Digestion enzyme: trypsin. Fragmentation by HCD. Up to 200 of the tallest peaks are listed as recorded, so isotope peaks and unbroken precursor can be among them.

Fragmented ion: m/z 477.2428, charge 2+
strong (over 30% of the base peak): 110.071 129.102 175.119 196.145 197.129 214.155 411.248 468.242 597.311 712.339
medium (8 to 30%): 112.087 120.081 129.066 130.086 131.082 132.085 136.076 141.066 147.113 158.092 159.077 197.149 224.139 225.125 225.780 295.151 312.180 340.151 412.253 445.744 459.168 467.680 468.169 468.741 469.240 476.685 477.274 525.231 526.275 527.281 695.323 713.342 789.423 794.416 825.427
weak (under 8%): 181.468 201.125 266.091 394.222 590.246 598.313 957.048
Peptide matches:
#1 QLDADVHR (confident, 99%)
Modified residues: none
Theoretical neutral mass: 952.4726 Da
Mass error: -1.7 ppm
Matched intensity: 56%
Cleavages seen: 7 of 7
Observed mass: 952.471 Da
Order not fixed by the main ion series: none
Peak annotations:
110.071: imm H
112.087: imm R-NH3
158.092: y1-NH3
175.119: y1
214.155: a2
224.139: b2-H2O
225.125: b2-NH3
295.151: y2-NH3
312.180: y2
340.151: b3-NH3
394.222: y3-NH3
411.248: y3
412.253: y3 isotope
468.242: p-H2O^2+
468.741: p-H2O^2+ isotope
469.240: p-H2O^2+ 2nd isotope
525.231: b5-H2O
526.275: y4
527.281: y4 isotope
597.311: y5
598.313: y5 isotope
712.339: y6
713.342: y6 isotope
825.427: y7